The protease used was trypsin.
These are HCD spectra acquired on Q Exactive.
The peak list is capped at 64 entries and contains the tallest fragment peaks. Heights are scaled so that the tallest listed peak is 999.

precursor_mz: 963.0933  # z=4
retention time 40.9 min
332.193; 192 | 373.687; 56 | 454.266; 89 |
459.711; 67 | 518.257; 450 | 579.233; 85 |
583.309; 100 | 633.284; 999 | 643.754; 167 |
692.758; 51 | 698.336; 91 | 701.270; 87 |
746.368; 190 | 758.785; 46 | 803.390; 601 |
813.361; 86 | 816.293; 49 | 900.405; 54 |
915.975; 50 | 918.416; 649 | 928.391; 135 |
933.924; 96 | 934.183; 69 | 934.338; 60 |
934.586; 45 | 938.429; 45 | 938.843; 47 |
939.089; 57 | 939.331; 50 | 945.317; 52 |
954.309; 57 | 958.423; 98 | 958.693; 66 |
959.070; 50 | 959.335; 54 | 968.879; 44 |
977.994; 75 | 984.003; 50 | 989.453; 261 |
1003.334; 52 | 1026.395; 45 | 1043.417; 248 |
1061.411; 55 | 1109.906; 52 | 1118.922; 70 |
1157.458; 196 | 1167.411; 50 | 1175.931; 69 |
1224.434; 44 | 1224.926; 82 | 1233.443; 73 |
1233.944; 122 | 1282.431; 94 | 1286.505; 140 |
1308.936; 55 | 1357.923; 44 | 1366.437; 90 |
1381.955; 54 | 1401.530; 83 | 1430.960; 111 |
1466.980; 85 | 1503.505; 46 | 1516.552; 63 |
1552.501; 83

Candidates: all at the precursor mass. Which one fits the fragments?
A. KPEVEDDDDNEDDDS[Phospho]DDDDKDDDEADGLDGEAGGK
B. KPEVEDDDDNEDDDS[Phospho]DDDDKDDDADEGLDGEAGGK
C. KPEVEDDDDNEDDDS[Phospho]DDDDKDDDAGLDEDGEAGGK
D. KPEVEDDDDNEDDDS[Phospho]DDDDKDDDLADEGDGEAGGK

A

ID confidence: 0.99
Explained peaks:
332.193	y4
373.687	y8++
454.266	b4
459.711	y10++
518.257	y6
579.233	b10++
583.309	b5
633.284	y7
643.754	b11++
692.758	b12-NH3++
698.336	b6
701.270	b12++
746.368	y8
758.785	b13++
803.390	y9
813.361	b7
816.293	b14++
900.405	y10-H2O
918.416	y10
928.391	b8
954.309	b24+++
968.879	y19++
977.994	b25+++
989.453	y11
1026.395	y20++
1043.417	b9
1157.458	b10
1167.411	y22++
1175.931	y23-H3PO4++
1224.926	y23++
1233.443	y24-H3PO4++
1233.944	y24-H3PO4++ 13C
1282.431	y24++
1286.505	b11
1357.923	b23-NH3++
1366.437	b23++
1401.530	b12
1430.960	b24++
1503.505	b27-H3PO4++
1516.552	b13
1552.501	b27++